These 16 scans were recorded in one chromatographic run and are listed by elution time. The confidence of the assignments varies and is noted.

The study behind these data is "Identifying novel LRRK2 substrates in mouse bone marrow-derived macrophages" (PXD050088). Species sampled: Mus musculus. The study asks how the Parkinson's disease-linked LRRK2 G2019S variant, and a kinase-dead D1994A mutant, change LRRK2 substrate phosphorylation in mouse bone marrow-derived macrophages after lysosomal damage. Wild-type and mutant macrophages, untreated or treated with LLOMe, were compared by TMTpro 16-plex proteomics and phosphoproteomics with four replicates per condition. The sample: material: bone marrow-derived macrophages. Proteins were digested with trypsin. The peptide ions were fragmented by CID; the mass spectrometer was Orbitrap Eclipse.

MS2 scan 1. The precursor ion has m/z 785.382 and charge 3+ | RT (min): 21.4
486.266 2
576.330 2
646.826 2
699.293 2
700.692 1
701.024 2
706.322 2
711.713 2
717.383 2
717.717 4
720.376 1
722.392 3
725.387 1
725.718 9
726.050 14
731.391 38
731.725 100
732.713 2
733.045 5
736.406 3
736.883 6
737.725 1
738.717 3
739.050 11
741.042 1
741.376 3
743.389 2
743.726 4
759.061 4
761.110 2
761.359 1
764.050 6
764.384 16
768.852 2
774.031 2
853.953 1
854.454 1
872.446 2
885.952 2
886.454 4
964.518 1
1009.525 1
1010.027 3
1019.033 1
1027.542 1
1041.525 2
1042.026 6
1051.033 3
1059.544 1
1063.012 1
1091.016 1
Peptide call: [+304.2071]-RQVM[+15.9949]EQQHRQES[+79.9663]LER - tentative
Assigned peaks: 764.384 precursor-CH4SO(3+)+i; 764.050 precursor-CH4SO(3+); 886.454 b_11(2+)+i; 885.952 b_11(2+); 646.826 y_10-H3PO4(2+); 1041.525 b_14-H3PO4(2+); 486.266 y_4-H3PO4; 964.518 b_5

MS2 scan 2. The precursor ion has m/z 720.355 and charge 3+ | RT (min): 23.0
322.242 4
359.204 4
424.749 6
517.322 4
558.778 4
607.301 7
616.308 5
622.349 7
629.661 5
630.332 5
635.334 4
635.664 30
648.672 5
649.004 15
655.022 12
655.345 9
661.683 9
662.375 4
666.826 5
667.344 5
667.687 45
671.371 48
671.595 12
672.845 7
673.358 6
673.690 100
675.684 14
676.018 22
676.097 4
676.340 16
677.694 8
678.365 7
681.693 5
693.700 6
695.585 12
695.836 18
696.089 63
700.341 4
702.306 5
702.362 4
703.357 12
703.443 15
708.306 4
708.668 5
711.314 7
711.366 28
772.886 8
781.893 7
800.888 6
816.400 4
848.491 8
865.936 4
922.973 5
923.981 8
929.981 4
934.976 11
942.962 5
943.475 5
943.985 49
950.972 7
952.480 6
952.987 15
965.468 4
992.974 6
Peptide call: [+304.2071]-RASSAAPSGS[+79.9663]GEAESVRR - tentative; alternatively [+304.2071]-RASSAAPS[+79.9663]GSGEAESVRR - speculative; alternatively [+304.2071]-RASSAAPSGSGEAES[+79.9663]VRR - speculative
Protein: Pantothenate kinase 2, mitochondrial (Pank2, Q7M753)
Assigned peaks (first sequence): 943.985 b_17-H3PO4(2+); 848.491 b_6; 772.886 b_14-H3PO4(2+); 672.845 b_12-H3PO4(2+); 607.301 y_12-H3PO4(2+); 992.974 b_17(2+); 800.888 y_17-H3PO4(2+); 424.749 b_6(2+); 816.400 b_15-H3PO4(2+); 517.322 y_4; 558.778 y_11-H3PO4(2+); 359.204 y_6(2+); 865.936 b_16-H3PO4(2+)

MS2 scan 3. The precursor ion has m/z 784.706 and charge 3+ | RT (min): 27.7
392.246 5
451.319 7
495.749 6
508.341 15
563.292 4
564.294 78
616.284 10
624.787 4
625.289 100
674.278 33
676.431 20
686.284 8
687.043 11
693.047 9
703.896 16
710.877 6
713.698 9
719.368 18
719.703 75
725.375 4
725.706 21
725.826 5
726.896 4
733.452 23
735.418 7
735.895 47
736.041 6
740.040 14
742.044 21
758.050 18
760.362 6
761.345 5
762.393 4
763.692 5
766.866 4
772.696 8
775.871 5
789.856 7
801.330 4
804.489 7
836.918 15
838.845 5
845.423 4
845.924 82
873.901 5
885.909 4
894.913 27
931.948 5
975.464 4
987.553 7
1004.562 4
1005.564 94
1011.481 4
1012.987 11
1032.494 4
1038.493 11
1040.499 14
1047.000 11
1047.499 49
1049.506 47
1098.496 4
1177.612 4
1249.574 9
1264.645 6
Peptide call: [+304.2071]-SGDGGS[+79.9663]SRSGDGGSAGPAGK[+304.2071] - tentative; alternatively [+304.2071]-SGDGGSS[+79.9663]RSGDGGSAGPAGK[+304.2071] - tentative
Protein: Protein CDV3 (Cdv3, Q4VAA2)
Assigned peaks (first sequence): 625.289 b_11-H3PO4(2+); 1005.564 y_9; 845.924 y_17-H3PO4(2+); 564.294 b_3; 674.278 b_11(2+); 894.913 y_17(2+); 733.452 y_5; 676.431 y_4; 508.341 y_2; 1249.574 b_11-H3PO4; 804.489 y_6; 451.319 y_1; 789.856 b_16-H3PO4(2+); 987.553 y_9-H2O; 1264.645 y_12; 710.877 y_13(2+); 495.749 b_8-H3PO4(2+); 931.948 y_19-H3PO4(2+); 873.901 b_18-H3PO4(2+); 761.345 b_15-H3PO4(2+); 392.246 b_1; 725.826 b_14-H3PO4(2+); 838.845 b_16(2+); 1177.612 y_11; 885.909 y_17-H2O(2+); 801.330 b_15-H2O(2+)

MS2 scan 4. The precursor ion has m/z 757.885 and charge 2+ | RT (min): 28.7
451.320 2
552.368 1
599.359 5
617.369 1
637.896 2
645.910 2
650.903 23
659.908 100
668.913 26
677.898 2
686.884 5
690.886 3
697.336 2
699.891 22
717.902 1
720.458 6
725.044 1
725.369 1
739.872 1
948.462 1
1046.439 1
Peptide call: [+304.2071]-S[+79.9663]RS[+79.9663]PATK[+304.2071] - good
Protein: Serine/arginine repetitive matrix protein 2 (Srrm2, Q8BTI8) | Order not fixed by the main ion series: S1-S3, P4-A5
Assigned peaks: 720.458 y_4; 451.320 y_1; 697.336 b_3-H3PO4; 1046.439 b_6-H2O; 552.368 y_2

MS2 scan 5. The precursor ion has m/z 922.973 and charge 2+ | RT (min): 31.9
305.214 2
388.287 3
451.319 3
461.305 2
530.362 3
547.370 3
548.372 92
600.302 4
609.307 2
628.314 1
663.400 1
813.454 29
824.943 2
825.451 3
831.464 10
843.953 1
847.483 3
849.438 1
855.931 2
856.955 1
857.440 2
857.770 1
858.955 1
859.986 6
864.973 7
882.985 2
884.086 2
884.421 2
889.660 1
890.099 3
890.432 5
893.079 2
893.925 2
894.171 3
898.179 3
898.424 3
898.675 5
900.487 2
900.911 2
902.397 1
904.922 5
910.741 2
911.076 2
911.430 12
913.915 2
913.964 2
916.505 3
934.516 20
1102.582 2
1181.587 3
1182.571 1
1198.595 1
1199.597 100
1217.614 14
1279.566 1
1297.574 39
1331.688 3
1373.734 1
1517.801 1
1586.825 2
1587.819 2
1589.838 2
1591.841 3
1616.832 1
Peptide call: [+304.2071]-S[+79.9663]RPADSPSDPK[+304.2071] - firm
Protein: Isoform 5 of Formin-1 (Fmn1, Q05860-5) | Order not fixed by the main ion series: P3-D5, P7-S8
Assigned peaks: 1199.597 b_9-H3PO4; 548.372 y_2; 1297.574 b_9; 813.454 b_5-H3PO4; 934.516 y_6; 911.430 b_5; 600.302 b_9-H3PO4(2+); 451.319 y_1; 847.483 y_5; 530.362 y_2-H2O; 916.505 y_6-H2O; 913.964 precursor-H2O(2+); 305.214 tag ion; 900.487 b_6-H3PO4; 628.314 b_2; 1373.734 y_10; 1279.566 b_9-H2O; 663.400 y_3

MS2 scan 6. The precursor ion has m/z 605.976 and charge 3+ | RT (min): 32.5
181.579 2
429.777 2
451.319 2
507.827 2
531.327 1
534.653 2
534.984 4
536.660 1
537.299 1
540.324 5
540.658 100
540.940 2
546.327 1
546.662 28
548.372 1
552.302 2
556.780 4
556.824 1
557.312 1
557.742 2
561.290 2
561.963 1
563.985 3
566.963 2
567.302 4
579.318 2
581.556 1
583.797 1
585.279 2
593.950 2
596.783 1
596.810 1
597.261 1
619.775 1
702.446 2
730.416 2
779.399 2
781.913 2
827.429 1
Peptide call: [+304.2071]-YS[+79.9663]S[+79.9663]RRPGPK[+304.2071] - fair; alternatively [+304.2071]-Y[+79.9663]SS[+79.9663]RRPGPK[+304.2071] - speculative; alternatively [+304.2071]-Y[+79.9663]S[+79.9663]SRRPGPK[+304.2071] - speculative
Protein: Leucine-rich repeat-containing protein 25 (Lrrc25, Q8K1T1)
Assigned peaks (first sequence): 451.319 y_1; 702.446 y_4; 557.742 b_5(2+); 429.777 y_5(2+); 507.827 y_6(2+); 597.261 b_6-H2O(2+); 537.299 b_2-H3PO4; 548.372 y_2

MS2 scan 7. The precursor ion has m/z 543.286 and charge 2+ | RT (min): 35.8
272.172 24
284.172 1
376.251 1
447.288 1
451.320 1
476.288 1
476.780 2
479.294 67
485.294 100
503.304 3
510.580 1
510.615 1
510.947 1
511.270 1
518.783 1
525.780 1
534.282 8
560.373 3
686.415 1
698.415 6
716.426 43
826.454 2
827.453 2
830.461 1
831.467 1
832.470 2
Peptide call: [+304.2071]-AALSS[+79.9663]PR - good
Protein: Integrator complex subunit 3 (Ints3, Q7TPD0) | Order not fixed by the main ion series: S4-S5, P6-R7
Assigned peaks: 716.426 b_5-H3PO4; 272.172 y_2; 534.282 precursor-H2O(2+); 560.373 b_3; 376.251 b_1; 447.288 b_2

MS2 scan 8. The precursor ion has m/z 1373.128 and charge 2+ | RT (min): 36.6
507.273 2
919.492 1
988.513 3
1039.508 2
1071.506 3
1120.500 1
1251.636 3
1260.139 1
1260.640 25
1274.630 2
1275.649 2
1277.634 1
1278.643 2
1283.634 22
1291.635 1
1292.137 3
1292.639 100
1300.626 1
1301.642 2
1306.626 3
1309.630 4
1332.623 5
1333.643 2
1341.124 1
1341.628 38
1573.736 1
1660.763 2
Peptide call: [+304.2071]-SDANRAS[+79.9663]SGGGGGGLM[+15.9949]EEM[+15.9949]NK[+304.2071] - speculative; alternatively [+304.2071]-SDANRASS[+79.9663]GGGGGGLM[+15.9949]EEM[+15.9949]NK[+304.2071] - speculative
Assigned peaks (first sequence): 988.513 b_7-H3PO4; 507.273 b_2; 1341.124 precursor-CH4SO(2+); 919.492 b_6

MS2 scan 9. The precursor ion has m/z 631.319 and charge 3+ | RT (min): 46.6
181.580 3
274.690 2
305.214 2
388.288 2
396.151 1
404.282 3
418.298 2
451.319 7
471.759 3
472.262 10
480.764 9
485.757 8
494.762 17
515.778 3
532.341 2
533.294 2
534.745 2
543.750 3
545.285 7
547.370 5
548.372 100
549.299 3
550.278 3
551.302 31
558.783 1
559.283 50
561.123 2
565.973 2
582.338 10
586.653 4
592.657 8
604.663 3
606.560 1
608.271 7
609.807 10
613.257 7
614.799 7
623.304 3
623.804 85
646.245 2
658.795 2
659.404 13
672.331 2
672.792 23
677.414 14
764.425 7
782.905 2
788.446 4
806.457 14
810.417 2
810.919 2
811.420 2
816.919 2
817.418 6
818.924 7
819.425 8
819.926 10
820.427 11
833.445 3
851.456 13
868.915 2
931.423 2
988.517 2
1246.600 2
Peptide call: [+304.2071]-VQS[+79.9663]YSHEEPK[+304.2071] - firm
Protein: Probable ribonuclease ZC3H12C (Zc3h12c, Q5DTV4) | Order not fixed by the main ion series: S3-Y4
Assigned peaks: 548.372 y_2; 623.804 b_8-H3PO4(2+); 559.283 b_7-H3PO4(2+); 672.792 b_8(2+); 494.762 b_6-H3PO4(2+); 677.414 y_3; 806.457 y_4; 659.404 y_3-H2O; 851.456 b_5-H3PO4; 472.262 y_5(2+); 451.319 y_1; 608.271 b_7(2+); 764.425 b_4-H3PO4; 788.446 y_4-H2O; 404.282 b_1; 543.750 b_6(2+); 515.778 y_6(2+); 532.341 b_2; 988.517 b_6-H3PO4; 274.690 y_2(2+); 672.331 b_9-H3PO4(2+); 534.745 b_6-H2O(2+); 1246.600 b_8-H3PO4; 931.423 b_5-H2O; 305.214 tag ion; 396.151 int(HEE)

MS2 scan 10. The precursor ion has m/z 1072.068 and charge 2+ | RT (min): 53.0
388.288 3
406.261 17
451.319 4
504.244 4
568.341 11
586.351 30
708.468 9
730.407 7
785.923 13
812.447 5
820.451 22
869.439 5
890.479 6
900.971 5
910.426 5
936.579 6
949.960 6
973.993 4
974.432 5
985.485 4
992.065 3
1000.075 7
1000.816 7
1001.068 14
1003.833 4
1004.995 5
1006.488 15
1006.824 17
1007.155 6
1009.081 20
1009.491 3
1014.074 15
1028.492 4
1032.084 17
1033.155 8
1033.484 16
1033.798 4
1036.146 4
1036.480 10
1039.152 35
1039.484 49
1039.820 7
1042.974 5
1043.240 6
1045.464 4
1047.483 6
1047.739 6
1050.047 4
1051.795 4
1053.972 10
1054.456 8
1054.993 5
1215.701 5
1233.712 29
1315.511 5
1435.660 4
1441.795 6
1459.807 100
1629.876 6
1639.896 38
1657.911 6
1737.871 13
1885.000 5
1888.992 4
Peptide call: [+304.2071]-TPT[+79.9663]PEPAEVETRK[+304.2071] - firm
Protein: Nuclear receptor-binding protein (Nrbp1, Q99J45) | Order not fixed by the main ion series: P2-T3, P4-E5, P6-E8, V9-E10, T11-R12
Assigned peaks: 1459.807 y_10; 1639.896 y_12-H3PO4; 586.351 b_3-H3PO4; 1233.712 y_8; 820.451 y_12-H3PO4(2+); 406.261 b_1; 1737.871 y_12; 708.468 y_3; 730.407 y_10(2+); 936.579 y_5; 1441.795 y_10-H2O; 812.447 b_5-H3PO4; 1215.701 y_8-H2O; 869.439 y_12(2+); 910.426 b_5; 451.319 y_1; 1435.660 b_10

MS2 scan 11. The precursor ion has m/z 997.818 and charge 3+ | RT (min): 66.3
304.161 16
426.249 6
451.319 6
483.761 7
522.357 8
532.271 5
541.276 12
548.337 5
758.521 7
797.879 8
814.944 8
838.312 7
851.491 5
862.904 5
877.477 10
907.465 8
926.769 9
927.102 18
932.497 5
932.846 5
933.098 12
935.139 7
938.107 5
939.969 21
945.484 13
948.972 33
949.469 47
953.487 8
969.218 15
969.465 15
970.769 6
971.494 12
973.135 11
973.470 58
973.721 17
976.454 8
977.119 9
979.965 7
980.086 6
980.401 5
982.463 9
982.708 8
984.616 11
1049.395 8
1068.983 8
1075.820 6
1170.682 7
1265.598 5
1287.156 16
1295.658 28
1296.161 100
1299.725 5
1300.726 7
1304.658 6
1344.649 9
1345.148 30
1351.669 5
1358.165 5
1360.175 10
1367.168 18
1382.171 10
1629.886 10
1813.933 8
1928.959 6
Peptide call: [+304.2071]-ARLLPEGEETVES[+79.9663]DDDK[+304.2071]DER - firm
Protein: UPF0690 protein C1orf52 homolog (Q9CWU4) | Order not fixed by the main ion series: A1-L4, P5-E6, G7-E8, T10-E12, S13-D14, K17-D18, E19-R20
Assigned peaks: 1295.658 b_18-H3PO4(2+); 304.161 y_2; 541.276 y_6(2+); 984.616 b_6; 1360.175 b_19-H3PO4(2+); 1344.649 b_18(2+); 797.879 y_11-H3PO4(2+); 814.944 b_12(2+); 483.761 y_5(2+); 1170.682 b_8; 1300.726 b_9+i; 758.521 b_4; 426.249 y_4(2+); 532.271 y_6-H2O(2+); 851.491 y_4; 1265.598 y_8-H3PO4; 1299.725 b_9

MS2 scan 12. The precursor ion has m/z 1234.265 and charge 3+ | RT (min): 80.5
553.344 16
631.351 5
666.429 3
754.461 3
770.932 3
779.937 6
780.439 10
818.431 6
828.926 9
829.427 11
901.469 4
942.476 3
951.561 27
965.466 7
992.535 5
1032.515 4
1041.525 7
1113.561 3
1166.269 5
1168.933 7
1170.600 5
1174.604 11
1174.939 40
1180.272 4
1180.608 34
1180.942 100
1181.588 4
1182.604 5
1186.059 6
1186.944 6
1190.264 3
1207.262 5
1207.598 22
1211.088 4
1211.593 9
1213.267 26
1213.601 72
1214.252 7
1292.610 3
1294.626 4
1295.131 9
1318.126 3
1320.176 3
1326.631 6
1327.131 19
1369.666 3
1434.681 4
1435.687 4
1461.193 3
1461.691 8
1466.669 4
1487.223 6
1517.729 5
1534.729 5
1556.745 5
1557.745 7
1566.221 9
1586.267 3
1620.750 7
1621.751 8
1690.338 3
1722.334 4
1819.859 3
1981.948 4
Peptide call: [+304.2071]-EQAGQM[+15.9949]PETAAGEPTPEPPRTSS[+79.9663]PTSLPPLAR - fair; alternatively [+304.2071]-EQAGQM[+15.9949]PETAAGEPTPEPPRTS[+79.9663]SPTSLPPLAR - speculative
Protein: Eukaryotic translation initiation factor 4 gamma 3 (Eif4g3, Q80XI3)
Assigned peaks (first sequence): 951.561 y_9; 553.344 y_5; 829.427 y_15(2+)+i; 780.439 y_15-H3PO4(2+)+i; 1566.221 b_27-NH3(2+); 828.926 y_15(2+); 1621.751 b_13+i; 1620.750 b_13; 965.466 b_6; 1557.745 b_13-CH4SO+i; 779.937 y_15-H3PO4(2+); 818.431 b_5; 1326.631 b_23-H3PO4(2+); 1556.745 b_13-CH4SO; 1534.729 y_29(2+); 1435.687 b_11+i; 901.469 b_6-CH4SO; 1032.515 y_19-NH3(2+); 1434.681 b_11; 666.429 y_6; 1292.610 b_9

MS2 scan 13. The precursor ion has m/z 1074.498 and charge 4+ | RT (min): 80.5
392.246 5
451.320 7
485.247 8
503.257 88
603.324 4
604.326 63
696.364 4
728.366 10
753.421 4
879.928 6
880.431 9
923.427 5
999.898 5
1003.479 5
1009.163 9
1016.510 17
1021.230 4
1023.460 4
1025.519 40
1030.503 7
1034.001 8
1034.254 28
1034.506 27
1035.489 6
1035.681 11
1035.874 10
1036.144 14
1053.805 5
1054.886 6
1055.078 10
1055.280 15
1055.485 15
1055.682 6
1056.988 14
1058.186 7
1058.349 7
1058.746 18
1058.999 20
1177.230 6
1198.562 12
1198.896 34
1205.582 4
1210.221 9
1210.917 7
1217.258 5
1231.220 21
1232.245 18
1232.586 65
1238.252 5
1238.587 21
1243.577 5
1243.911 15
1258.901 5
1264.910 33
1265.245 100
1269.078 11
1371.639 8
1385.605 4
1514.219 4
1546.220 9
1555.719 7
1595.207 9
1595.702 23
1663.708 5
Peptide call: [+304.2071]-SPDPEM[+15.9949]VPRGS[+79.9663]PVRHSPPELSQEEFGESFADPGSSR - tentative
Assigned peaks: 1265.245 b_31(3+)+i; 503.257 y_5; 604.326 b_3; 1264.910 b_31(3+); 1231.220 y_33(3+); 1056.988 b_16-NH3(2+); 728.366 b_11-H3PO4(2+); 485.247 y_5-H2O; 1371.639 y_25(2+); 923.427 y_9; 392.246 b_1; 1385.605 y_13

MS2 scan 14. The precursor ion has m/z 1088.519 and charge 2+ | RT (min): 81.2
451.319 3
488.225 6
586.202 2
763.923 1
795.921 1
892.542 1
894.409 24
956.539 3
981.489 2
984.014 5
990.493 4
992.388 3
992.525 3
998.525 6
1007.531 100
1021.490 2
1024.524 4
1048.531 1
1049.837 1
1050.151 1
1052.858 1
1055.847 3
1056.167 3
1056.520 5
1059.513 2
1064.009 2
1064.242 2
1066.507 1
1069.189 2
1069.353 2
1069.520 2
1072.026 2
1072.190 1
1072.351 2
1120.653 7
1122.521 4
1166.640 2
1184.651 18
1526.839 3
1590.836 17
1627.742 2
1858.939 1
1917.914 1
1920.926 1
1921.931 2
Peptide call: [+42.0106]-S[+79.9663]YGRPPPDVEGM[+15.9949]TSLK[+304.2071] - good
Protein: Serine/arginine-rich splicing factor 2 (Srsf2, Q62093) | Order not fixed by the main ion series: Y2-R4, P5-D8, V9-E10, G11-L15
Assigned peaks: 894.409 b_8-H3PO4; 1184.651 y_8; 1590.836 y_12; 1120.653 y_8-CH4SO; 488.225 b_4-H3PO4; 1056.520 precursor-CH4SO(2+); 984.014 y_15(2+); 1122.521 b_10-H3PO4; 1526.839 y_12-CH4SO; 451.319 y_1; 956.539 y_6; 992.388 b_8; 1627.742 b_15-H3PO4; 586.202 b_4; 1166.640 y_8-H2O; 795.921 y_12(2+); 892.542 y_6-CH4SO; 763.923 y_12-CH4SO(2+)

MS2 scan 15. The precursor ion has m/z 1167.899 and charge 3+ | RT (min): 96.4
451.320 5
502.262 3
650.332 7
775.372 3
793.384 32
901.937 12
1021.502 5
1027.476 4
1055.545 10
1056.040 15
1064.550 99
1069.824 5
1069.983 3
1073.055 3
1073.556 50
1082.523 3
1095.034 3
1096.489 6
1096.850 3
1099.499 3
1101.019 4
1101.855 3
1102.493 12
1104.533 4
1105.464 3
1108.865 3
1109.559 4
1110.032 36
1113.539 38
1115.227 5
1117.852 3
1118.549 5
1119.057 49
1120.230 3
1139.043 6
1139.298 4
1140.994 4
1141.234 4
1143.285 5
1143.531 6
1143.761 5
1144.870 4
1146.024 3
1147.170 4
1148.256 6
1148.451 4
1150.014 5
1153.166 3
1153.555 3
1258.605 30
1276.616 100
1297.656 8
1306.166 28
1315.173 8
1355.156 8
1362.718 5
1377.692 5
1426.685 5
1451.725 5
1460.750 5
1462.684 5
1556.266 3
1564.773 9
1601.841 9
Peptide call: [+304.2071]-ETDRLINSELGS[+79.9663]PSRADPLSADYQPETR - good
Protein: Heparan-alpha-glucosaminide N-acetyltransferase (Hgsnat, Q3UDW8) | Order not fixed by the main ion series: E1-D3, R4-E9, L10-S12, P13-R15, A16-D17, P18-D22, Y23-Q24, P25-R28
Assigned peaks: 1276.616 y_11; 1064.550 b_17-H3PO4(2+); 1113.539 b_17(2+); 793.384 y_6; 1258.605 y_11-H2O; 1306.166 b_22-H3PO4(2+); 901.937 y_16(2+); 1564.773 b_26-H3PO4(2+); 1601.841 b_12-H3PO4; 1355.156 b_22(2+); 650.332 b_3; 1362.718 b_9; 1462.684 y_13; 1451.725 b_24-H3PO4(2+); 1377.692 y_25-H3PO4(2+); 1426.685 y_25(2+); 1021.502 y_19-H3PO4(2+); 1104.533 b_17-H2O(2+); 775.372 y_6-H2O; 1153.555 b_18-NH3(2+); 502.262 y_4

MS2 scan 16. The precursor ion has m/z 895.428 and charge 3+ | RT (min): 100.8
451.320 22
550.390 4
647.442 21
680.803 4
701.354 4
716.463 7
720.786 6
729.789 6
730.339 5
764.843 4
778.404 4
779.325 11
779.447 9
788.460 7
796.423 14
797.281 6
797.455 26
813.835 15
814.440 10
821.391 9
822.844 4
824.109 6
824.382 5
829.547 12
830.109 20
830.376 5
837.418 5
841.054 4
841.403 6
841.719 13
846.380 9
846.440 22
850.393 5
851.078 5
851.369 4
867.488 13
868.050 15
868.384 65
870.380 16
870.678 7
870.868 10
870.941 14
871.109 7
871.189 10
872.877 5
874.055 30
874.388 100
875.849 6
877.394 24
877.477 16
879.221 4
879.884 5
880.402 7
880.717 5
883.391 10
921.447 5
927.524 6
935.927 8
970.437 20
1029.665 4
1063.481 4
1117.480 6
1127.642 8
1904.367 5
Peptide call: [+304.2071]-GHSDSS[+79.9663]ASESEVSLLS[+79.9663]PVK[+304.2071] - speculative; alternatively [+304.2071]-GHSDSSAS[+79.9663]ESEVSLLS[+79.9663]PVK[+304.2071] - speculative; alternatively [+304.2071]-GHSDS[+79.9663]SASESEVSLLS[+79.9663]PVK[+304.2071] - speculative; alternatively [+304.2071]-GHSDSSASES[+79.9663]EVSLLS[+79.9663]PVK[+304.2071] - speculative
Protein: Serine/threonine-protein phosphatase 4 regulatory subunit 2 (Ppp4r2, Q0VGB7)
Assigned peaks (first sequence): 451.320 y_1; 647.442 y_3; 970.437 b_16-H3PO4(2+); 870.380 b_14-H2O(2+); 813.835 b_13-H2O(2+); 796.423 y_4-H2O; 829.547 y_5-H3PO4; 779.325 b_12(2+); 814.440 y_4; 935.927 b_15(2+); 1127.642 y_7; 716.463 y_4-H3PO4; 1117.480 b_18(2+); 720.786 b_11-H2O(2+); 927.524 y_5; 729.789 b_11(2+); 730.339 b_12-H3PO4(2+); 1029.665 y_7-H3PO4; 701.354 b_4; 680.803 b_11-H3PO4(2+); 550.390 y_2; 822.844 b_13(2+)